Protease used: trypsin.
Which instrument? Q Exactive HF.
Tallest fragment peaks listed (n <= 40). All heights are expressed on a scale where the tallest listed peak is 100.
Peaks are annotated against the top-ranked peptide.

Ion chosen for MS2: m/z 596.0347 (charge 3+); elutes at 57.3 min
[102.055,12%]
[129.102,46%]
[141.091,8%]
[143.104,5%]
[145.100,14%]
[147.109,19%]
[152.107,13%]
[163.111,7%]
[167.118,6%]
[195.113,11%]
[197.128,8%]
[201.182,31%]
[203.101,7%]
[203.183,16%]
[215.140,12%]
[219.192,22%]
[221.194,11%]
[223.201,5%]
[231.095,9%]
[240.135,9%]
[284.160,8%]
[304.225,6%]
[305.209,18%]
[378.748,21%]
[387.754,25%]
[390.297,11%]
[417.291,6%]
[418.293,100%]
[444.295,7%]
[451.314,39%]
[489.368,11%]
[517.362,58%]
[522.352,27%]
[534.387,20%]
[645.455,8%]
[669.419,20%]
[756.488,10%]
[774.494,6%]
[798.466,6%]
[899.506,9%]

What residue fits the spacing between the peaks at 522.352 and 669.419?
Gap of 147.067 observed, consistent with residue mass 147.068 for phenylalanine (F).

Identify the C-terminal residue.
Lysine (K).

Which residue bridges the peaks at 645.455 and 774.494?
The peaks are 129.039 apart, matching glutamate (E) with residue mass 129.043.

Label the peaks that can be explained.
[(451.314, "y1+ +K[iTRAQ8plex]"), (522.352, "y2+ +A"), (669.419, "y3+ +F"), (798.466, "y4+ +E"), (899.506, "y5+ +T"), (645.455, "b3+ +LVK[iTRAQ8plex]"), (774.494, "b4+ +E"), (387.754, "b4++"), (444.295, "b5++ +L"), (756.488, "b4-H2O+"), (378.748, "b4-H2O++"), (102.055, "imm(E)"), (305.209, "whole tag")]

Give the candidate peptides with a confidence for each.
LVK[iTRAQ8plex]ELTEFAK[iTRAQ8plex]
Est. probability: 99%

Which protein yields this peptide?
Albumin (B3VHM9), residues 42 to 51 (shared; other genes: 2).

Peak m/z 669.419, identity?
The annotation at m/z 669.419 is y3+, which stands for the last 3 residues (FAK), charge 1+.